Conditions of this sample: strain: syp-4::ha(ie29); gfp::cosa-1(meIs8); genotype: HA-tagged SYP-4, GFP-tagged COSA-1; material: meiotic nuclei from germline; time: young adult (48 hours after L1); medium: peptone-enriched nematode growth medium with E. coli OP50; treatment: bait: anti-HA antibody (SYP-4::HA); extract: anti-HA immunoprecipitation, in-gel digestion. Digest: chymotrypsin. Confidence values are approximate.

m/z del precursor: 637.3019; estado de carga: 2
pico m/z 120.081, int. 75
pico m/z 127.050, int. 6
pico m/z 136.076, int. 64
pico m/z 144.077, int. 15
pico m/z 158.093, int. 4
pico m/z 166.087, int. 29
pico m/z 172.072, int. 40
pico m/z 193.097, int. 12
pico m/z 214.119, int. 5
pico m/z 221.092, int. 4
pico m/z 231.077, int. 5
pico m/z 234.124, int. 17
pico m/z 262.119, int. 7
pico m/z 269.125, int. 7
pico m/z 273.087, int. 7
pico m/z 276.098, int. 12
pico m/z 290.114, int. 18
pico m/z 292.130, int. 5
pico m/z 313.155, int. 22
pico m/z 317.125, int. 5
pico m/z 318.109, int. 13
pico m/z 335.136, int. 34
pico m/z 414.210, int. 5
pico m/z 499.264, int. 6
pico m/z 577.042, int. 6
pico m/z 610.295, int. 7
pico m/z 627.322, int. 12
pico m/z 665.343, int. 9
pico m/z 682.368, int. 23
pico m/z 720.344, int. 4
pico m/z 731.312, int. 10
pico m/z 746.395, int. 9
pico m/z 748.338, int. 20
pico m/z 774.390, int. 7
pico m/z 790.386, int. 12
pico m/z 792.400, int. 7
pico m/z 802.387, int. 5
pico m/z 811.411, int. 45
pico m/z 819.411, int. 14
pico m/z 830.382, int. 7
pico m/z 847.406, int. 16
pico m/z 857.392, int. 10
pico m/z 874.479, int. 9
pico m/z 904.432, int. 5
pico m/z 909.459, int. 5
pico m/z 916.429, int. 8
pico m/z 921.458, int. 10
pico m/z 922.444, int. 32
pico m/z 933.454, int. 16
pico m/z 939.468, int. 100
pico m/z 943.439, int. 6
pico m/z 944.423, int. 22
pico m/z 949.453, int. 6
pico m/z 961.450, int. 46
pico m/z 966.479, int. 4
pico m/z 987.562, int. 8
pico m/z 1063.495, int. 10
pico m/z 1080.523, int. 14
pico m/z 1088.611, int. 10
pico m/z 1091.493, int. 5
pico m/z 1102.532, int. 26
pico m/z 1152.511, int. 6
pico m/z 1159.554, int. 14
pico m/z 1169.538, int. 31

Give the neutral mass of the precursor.
The m/z less the proton mass (1.00728), all multiplied by 2, is 1272.589 Da.

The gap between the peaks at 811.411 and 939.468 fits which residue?
Between the peaks lies a gap of 128.057, matching glutamine (Q), for which the residue mass is 128.059.

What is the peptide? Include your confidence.
NGYQERVNFF (very strong, 99%)

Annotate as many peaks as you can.
939.468 y7; 120.081 immonium F; 136.076 immonium Y; 961.450 b8; 811.411 y6; 172.072 b2; 335.136 b3; 922.444 y7-NH3; 166.087 y1; 1102.532 y8; 682.368 y5; 944.423 b8-NH3; 313.155 y2; 748.338 b6; 234.124 int(NF-CO); 847.406 b7; 933.454 a8; 144.077 a2; 819.411 a7; 1159.554 y9; 318.109 b3-NH3; 193.097 int(GY-CO); 731.312 b6-NH3; 921.458 y7-H2O; 665.343 y5-NH3; 262.119 int(NF); 830.382 b7-NH3; 499.264 int(ERVN); 943.439 b8-H2O; 214.119 int(VN); 317.125 b3-H2O; 414.210 int(QER); 292.130 int(YQ); 1091.493 b9-NH3; 720.344 a6; 221.092 int(GY)